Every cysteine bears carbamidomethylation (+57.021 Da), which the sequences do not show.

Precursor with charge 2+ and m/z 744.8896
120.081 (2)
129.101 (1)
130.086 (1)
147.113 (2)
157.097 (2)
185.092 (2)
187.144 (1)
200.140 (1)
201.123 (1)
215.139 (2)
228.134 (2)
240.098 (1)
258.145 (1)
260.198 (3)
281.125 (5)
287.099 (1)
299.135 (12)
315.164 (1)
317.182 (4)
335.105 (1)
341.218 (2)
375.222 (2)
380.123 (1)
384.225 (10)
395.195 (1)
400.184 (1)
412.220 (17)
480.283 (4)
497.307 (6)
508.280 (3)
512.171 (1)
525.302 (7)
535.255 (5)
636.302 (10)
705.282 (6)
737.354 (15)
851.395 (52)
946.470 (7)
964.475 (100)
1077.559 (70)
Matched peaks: y8 at 964.475, y9 at 1077.559, y7 at 851.395, b4 at 412.220, y6 at 737.354, b3 at 299.135, y5 at 636.302, a4 at 384.225, b5 at 525.302, y8-H2O at 946.470, a5 at 497.307, y4 at 535.255, b3-H2O at 281.125, b5-NH3 at 508.280, y2 at 260.198, b2 at 185.092, y1 at 147.113, y3 at 375.222, NL internal at 228.134, NLL internal at 341.218, a2 at 157.097, b4-NH3 at 395.195, y1-H2O at 129.101, NL-CO internal at 200.140, SNL internal at 315.164, y1-NH3 at 130.086
Proposed peptides:
1. PSNLLLNTTCDLK	50%
2. PSNLLINTTCDLK	50%
Observed mass: 1487.765 Da

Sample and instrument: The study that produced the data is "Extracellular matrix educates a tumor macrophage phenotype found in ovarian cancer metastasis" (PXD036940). The origin of the sample is Homo sapiens. Sample conditions: clinical group: ovarian cancer metastasis; extract: ECM enrichment, urea solubilization, trypsin digest. The digesting enzyme was trypsin. Instrument of acquisition: Q Exactive.